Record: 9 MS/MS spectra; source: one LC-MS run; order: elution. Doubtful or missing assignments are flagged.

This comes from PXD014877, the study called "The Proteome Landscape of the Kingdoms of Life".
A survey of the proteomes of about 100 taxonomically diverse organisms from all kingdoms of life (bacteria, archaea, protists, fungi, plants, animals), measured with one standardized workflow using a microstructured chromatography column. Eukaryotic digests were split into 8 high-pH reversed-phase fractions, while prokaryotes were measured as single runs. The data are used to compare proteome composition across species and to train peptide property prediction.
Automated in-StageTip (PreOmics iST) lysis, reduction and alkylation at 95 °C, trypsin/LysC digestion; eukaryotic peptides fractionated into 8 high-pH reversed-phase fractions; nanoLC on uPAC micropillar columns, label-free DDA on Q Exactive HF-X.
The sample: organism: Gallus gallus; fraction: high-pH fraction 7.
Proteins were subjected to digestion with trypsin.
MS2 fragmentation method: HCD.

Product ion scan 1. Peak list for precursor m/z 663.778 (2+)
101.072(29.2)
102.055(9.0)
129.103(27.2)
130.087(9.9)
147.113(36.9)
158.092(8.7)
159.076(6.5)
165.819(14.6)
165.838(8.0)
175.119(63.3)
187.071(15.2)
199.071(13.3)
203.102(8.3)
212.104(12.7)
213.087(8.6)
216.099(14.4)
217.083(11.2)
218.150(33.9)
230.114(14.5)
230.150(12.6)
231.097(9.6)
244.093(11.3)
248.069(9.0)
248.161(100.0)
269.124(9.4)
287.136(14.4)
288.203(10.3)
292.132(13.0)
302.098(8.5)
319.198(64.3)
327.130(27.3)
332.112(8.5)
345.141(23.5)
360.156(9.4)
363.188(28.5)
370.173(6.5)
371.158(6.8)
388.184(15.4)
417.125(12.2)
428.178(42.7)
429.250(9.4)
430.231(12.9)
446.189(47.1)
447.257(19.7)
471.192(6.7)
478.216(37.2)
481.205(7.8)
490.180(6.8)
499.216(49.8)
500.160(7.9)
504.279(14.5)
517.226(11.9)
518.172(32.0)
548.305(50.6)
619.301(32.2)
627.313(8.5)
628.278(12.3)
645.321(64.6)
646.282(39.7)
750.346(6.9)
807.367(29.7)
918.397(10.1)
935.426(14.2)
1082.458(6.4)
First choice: NEM[+15.9949]QGMDSELR picked at isotope +1
Probability: 0.99
Could also be: none
Intensity explained: 22% | Cleavages seen: 8 of 10 | Measured neutral mass: 1325.541 Da (M+1 peak)
Peak identities:
ion	m/z
y1	175.119
y2	288.203
y4	504.279
y5	619.301
y6	750.346
y7	807.367
y8	935.426
y9	1082.458
b2	244.093
y1-17	158.092
y8-17	918.397
b3-64	327.130
a2	216.099
Imm-Q	101.072
Imm-E	102.055

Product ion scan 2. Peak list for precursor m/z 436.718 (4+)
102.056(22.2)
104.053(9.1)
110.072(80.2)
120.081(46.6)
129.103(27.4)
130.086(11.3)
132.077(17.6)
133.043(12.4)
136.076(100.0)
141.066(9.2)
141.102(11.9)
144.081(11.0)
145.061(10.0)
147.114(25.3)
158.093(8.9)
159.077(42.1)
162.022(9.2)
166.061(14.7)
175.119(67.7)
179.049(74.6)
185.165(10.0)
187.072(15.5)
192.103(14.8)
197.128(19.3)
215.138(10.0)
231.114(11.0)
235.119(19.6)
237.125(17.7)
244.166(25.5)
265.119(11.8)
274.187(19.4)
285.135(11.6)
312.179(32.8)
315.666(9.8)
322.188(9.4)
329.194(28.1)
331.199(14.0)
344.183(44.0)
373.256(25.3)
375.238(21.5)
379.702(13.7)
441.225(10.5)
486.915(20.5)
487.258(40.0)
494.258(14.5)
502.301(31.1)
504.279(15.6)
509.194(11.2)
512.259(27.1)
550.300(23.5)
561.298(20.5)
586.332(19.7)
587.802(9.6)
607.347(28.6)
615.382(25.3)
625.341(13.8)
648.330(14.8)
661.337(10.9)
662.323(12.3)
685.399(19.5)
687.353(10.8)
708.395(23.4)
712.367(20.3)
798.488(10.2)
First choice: DAVHFYNK[+57.0215]SLAEHR
Probability: 0.70
Could also be: none
Measured neutral mass: 1742.843 Da
Peak identities:
ion	m/z
y1	175.119
y2	312.179
y3	441.225
y4	512.259
y5	625.341
y6	712.367
y9^2+	587.802
y10^2+	661.337
y11^3+	486.915
b2	187.072
y1-17	158.093
a2	159.077
Imm-E	102.056
Imm-H	110.072
Imm-F	120.081
Imm-Y	136.076

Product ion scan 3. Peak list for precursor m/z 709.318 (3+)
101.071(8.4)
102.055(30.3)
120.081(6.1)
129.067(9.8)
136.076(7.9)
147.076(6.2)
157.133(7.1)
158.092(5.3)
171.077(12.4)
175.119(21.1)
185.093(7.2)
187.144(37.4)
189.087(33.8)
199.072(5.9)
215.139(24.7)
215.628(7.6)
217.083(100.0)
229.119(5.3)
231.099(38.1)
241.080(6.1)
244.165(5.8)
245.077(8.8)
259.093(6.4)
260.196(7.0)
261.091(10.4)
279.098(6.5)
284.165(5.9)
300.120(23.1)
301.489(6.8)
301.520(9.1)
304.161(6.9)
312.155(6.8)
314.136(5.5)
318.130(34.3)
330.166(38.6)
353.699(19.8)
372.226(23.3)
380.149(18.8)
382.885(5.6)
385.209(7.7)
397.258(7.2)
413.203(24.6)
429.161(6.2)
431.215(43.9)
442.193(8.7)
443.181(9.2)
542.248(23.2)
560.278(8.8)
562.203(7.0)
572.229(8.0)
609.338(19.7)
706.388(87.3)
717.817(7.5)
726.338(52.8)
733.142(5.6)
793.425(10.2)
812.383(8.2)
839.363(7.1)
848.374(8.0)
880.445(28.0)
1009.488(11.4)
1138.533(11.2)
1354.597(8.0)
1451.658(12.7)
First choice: TN[+0.9840]TIDEPSEEESSPPDHIK
Probability: 0.98
Could also be: none
Intensity explained: 75% | Cleavages seen: 13 of 18 | Measured neutral mass: 2124.932 Da
Peak identities:
ion	m/z
y2	260.196
y3	397.258
y5	609.338
y6	706.388
y6^2+	353.699
y7	793.425
y8	880.445
y9	1009.488
y10	1138.533
y12	1354.597
y13	1451.658
y13^2+	726.338
y15^2+	848.374
b2	217.083
b3	318.130
b4	431.215
y13-17^2+	717.817
y15-18^2+	839.363
b2-18	199.072
b3-18	300.120
b4-18	413.203
a2	189.087
internal-PS	185.093
internal-TI-28	187.144
internal-TI	215.139
internal-ID	229.119
internal-EE-28	231.099
internal-EE-18	241.080
internal-DE	245.077
internal-EE	259.093
internal-N[+0.9840]TI-18	312.155
internal-EPS	314.136
internal-N[+0.9840]TI	330.166
internal-DEPS	429.161
internal-EPSE	443.181
Imm-E	102.055

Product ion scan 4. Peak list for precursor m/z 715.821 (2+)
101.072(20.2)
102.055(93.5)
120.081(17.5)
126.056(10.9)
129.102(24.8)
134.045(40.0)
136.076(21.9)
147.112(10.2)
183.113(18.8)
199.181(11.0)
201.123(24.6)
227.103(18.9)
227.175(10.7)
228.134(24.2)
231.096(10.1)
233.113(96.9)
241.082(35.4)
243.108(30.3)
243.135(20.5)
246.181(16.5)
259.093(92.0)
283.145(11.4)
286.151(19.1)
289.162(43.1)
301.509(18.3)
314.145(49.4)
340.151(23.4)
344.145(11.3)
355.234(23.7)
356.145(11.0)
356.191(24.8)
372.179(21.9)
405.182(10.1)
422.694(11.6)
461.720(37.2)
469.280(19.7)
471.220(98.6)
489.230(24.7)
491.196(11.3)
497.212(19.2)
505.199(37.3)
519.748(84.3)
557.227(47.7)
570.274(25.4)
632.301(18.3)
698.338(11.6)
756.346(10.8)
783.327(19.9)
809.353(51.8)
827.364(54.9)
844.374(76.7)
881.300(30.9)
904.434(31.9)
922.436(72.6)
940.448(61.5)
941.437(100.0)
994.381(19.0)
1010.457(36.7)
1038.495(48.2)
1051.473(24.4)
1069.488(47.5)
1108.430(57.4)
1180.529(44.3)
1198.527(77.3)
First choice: GGAGAGGSGGPTIEEVD
Probability: 0.90
Could also be: none
Intensity explained: 38% | Cleavages seen: 7 of 16 | Measured neutral mass: 1429.627 Da | Cleavage: one end was not made by the enzyme
Peak identities:
ion	m/z
y1	134.045
y2	233.113
y4	491.196
b4	243.108
b5	314.145
b12	827.364
b13	940.448
b14	1069.488
b15	1198.527
y3-18	344.145
b8-18	497.212
b12-18	809.353
b13-18	922.436
b14-18	1051.473
b15-18	1180.529
a5	286.151
internal-IEE	372.179
internal-PTIEE	570.274
Imm-E	102.055

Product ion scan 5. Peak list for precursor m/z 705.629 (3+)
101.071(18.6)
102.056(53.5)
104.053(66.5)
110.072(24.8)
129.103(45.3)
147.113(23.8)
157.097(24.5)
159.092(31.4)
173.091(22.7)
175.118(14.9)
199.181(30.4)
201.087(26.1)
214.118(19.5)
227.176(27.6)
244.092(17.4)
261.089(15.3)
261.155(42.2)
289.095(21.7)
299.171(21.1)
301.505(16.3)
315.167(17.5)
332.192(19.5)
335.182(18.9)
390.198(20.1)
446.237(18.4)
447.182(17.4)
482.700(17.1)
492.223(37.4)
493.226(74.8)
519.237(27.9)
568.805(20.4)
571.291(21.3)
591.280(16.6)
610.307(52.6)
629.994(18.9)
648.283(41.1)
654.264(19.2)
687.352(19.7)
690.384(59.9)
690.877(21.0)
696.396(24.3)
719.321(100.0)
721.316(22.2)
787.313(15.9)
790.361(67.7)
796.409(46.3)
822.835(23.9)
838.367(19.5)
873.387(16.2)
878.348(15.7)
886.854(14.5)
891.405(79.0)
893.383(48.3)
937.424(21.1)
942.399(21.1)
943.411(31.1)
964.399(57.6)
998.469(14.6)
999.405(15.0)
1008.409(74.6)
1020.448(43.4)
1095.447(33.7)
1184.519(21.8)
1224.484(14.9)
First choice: VGGEQAEAEAMETAAEEENK and a sodium ion in place of a proton (+21.982 Da), position not fixed by the fragments
Probability: 0.90
Could also be: none
Measured neutral mass: 2113.865 Da
Peak identities:
ion	m/z
y1	147.113
y2	261.155
y3	390.198
y4	519.237
y5	648.283
y6	719.321
y7	790.361
y8	891.405
y9	1020.448
y14^2+	787.313
y15^2+	822.835
y16^2+	886.854
y19^2+	1008.409
b2	157.097
b3	214.118
b10	964.399
b11	1095.447
b12	1224.484
y8-18	873.387
y16-17^2+	878.348
y19-18^2+	999.405
b7-17	654.264
a2	129.103
internal-TA	173.091
internal-AE	201.087
internal-EN	244.092
internal-ME	261.089
Imm-Q	101.071
Imm-E	102.056
Imm-M	104.053

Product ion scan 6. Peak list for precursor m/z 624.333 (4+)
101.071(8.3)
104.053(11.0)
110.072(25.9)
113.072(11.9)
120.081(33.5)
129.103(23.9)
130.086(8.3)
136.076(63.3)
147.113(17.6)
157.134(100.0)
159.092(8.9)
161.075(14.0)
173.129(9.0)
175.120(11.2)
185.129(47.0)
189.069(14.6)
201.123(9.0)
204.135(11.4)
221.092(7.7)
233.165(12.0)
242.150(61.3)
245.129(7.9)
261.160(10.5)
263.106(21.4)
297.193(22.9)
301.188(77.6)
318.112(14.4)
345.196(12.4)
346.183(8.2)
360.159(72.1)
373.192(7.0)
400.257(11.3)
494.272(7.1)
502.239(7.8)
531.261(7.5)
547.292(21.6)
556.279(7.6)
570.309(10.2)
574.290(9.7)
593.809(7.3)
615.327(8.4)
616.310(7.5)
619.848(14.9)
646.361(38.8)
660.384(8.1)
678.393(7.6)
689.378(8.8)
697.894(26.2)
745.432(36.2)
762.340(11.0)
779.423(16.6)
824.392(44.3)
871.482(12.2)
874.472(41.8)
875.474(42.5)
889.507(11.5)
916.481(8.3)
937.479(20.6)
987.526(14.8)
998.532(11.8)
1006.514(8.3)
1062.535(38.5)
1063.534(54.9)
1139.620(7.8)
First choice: VGSHITGGDIYGVVNENSLIK[+57.0215]HK
Probability: 0.25
Could also be: VGSHITGGDIYGVVNENSLIKH[+57.0215]K (0.10)
Measured neutral mass: 2493.303 Da
Peak identities (first sequence):
ion	m/z
y1	147.113
y9	1139.620
y9^2+	570.309
y10^2+	619.848
y12^2+	697.894
y13^2+	779.423
b5	494.272
b9	824.392
b10	937.479
y1-17	130.086
y11-18^2+	660.384
y12-17^2+	689.378
b8-18^2+	346.183
a2	129.103
Imm-H	110.072
Imm-Y	136.076

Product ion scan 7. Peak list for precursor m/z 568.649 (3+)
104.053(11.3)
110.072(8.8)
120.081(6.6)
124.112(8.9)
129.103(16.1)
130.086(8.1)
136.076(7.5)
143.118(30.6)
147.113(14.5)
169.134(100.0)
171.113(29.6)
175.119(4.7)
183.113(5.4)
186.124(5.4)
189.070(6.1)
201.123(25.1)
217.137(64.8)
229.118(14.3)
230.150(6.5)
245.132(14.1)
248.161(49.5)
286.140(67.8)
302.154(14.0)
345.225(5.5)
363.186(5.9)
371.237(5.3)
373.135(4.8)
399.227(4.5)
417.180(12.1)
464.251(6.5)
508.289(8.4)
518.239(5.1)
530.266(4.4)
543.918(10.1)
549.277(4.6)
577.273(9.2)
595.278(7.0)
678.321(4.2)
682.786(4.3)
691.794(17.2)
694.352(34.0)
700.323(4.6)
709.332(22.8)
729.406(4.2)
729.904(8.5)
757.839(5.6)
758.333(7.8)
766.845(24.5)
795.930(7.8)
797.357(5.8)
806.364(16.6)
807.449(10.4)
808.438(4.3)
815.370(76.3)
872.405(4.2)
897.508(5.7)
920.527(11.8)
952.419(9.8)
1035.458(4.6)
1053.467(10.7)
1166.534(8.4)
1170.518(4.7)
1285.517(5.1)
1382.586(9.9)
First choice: LDQELK[+57.0215]LIGEYGLR
Probability: 0.70
Could also be: none
Measured neutral mass: 1702.925 Da
Peak identities:
ion	m/z
y1	175.119
y3	345.225
y4	508.289
y6	694.352
y8	920.527
y13^2+	795.930
b2	229.118
b7	897.508
y12-18^2+	729.406
y12-17^2+	729.904
a2	201.123
Imm-Y	136.076

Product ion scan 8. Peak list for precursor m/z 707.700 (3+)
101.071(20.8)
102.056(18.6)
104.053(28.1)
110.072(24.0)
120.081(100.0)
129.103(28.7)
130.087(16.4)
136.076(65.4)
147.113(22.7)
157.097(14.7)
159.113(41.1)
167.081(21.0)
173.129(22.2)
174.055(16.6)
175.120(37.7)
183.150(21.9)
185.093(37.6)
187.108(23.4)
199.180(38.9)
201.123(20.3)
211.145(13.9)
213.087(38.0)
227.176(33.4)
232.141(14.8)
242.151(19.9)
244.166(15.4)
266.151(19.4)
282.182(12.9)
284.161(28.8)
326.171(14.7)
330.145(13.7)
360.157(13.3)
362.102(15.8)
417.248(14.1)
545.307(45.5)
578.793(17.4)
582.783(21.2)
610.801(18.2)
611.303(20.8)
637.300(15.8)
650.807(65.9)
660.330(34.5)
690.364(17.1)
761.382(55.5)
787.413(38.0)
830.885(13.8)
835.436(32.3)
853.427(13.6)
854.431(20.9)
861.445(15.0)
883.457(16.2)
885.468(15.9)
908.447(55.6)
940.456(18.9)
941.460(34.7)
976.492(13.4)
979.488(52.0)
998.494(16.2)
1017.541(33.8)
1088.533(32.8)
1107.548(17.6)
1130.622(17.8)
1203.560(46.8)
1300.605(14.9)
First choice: ILNTTSSPSLQAFTDGALER
Probability: 0.90
Could also be: none
Intensity explained: 33% | Cleavages seen: 9 of 19 | Measured neutral mass: 2120.078 Da | Cleavage: one end was not made by the enzyme
Peak identities:
ion	m/z
y1	175.120
y3	417.248
y5	545.307
y6	660.330
y7	761.382
y8	908.447
y9	979.488
y10	1107.548
b2	227.176
b9-18	883.457
a2	199.180
internal-GAL	242.151
Imm-Q	101.071
Imm-E	102.056
Imm-F	120.081

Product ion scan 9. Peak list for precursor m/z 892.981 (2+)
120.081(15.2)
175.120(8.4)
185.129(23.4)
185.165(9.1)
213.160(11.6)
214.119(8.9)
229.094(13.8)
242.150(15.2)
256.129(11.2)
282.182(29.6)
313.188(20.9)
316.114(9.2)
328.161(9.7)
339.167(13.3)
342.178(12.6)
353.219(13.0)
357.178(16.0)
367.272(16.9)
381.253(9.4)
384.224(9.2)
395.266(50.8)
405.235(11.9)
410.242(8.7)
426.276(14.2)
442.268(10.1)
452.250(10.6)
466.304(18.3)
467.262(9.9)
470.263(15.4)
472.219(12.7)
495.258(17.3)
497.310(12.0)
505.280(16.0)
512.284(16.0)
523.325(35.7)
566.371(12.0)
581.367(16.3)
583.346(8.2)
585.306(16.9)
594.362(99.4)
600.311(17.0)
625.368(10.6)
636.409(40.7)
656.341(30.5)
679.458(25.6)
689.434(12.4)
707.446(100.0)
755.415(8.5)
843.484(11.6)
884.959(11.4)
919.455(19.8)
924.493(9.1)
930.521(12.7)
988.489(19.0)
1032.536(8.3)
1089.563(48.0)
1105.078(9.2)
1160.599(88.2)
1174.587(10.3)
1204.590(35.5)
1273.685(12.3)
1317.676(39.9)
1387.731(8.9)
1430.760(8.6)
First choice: LAVNNIAGIEE[+57.0215]VNMIK
Probability: 0.40
Could also be: LAVNNIAGIE[+57.0215]EVNMIK (0.35)
Measured neutral mass: 1783.947 Da
Peak identities (first sequence):
ion	m/z
y4	505.280
y7	919.455
y8	1032.536
y9	1089.563
y10	1160.599
y11	1273.685
y12	1387.731
b2	185.129
b5	512.284
b6	625.368
b5-17	495.258
internal-IAG	242.150
internal-VNN	328.161
internal-NNI	342.178